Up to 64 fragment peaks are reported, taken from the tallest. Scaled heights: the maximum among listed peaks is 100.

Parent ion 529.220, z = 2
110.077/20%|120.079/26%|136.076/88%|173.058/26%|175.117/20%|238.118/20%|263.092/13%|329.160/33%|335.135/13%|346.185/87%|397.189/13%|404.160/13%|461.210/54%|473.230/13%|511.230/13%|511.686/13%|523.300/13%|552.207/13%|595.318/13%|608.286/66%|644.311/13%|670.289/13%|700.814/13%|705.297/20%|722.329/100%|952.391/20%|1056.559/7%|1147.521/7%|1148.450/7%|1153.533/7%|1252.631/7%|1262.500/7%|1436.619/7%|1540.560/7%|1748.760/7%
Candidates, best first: {"DGYNFDGNR": "99%"}
PTMs: none
Calculated monoisotopic mass: 1056.4261 Da
Cleavages seen: 6 of 8
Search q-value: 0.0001
Measured neutral mass: 1056.425 Da
Residues whose order the peaks leave open: D1-G2, G7-N8
Peaks accounted for: 722.329 y6 | 136.076 imm. Y | 346.185 y3 | 608.286 y5 | 461.210 y4 | 329.160 y3-NH3 | 120.079 imm. F | 173.058 b2 | 705.297 y6-NH3 | 175.117 y1 | 335.135 GYN internal

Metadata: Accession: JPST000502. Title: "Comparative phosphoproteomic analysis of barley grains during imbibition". Sample conditions: organism: Hordeum vulgare; strain: Golden Promise; material: embryo; extract: phosphopeptide enrichment (HAMMOC, titania). Digestion: trypsin. The data come from TripleTOF 5600.